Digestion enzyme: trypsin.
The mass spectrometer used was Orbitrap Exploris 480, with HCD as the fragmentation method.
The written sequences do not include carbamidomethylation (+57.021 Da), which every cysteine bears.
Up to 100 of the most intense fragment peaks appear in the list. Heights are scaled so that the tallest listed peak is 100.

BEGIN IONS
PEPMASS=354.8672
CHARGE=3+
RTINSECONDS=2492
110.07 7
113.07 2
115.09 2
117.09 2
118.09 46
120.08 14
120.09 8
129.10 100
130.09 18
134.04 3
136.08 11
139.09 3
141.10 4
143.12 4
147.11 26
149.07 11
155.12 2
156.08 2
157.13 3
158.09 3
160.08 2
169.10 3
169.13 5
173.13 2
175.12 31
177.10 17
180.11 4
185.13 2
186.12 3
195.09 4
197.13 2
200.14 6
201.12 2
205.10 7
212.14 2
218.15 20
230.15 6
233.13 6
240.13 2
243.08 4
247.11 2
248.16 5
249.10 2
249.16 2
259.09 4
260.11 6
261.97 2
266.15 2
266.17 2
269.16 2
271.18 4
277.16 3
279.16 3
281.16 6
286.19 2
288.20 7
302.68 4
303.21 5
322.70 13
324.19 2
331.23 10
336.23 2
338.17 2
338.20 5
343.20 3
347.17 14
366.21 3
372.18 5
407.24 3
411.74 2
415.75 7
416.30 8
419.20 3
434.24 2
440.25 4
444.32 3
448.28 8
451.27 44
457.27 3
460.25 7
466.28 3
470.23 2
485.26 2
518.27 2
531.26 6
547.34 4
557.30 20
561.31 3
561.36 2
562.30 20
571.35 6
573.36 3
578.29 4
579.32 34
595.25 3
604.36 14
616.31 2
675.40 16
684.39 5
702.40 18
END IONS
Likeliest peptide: MTKEELLAK [near certain, 99%]
Modifications: none
Precursor error: +0.6 ppm
Intensity explained: 29%
Bond coverage: 8 of 8
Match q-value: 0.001
Marked peaks:
* 147.11 = y1
* 218.15 = y2
* 331.23 = y3
* 444.32 = y4
* 573.36 = y5
* 702.40 = y6
* 415.75 = y7^2+
* 466.28 = y8^2+
* 129.10 = y1-18
* 130.09 = y1-17
* 200.14 = y2-18
* 201.12 = y2-17
* 684.39 = y6-18
* 407.24 = y7-17^2+
* 457.27 = y8-18^2+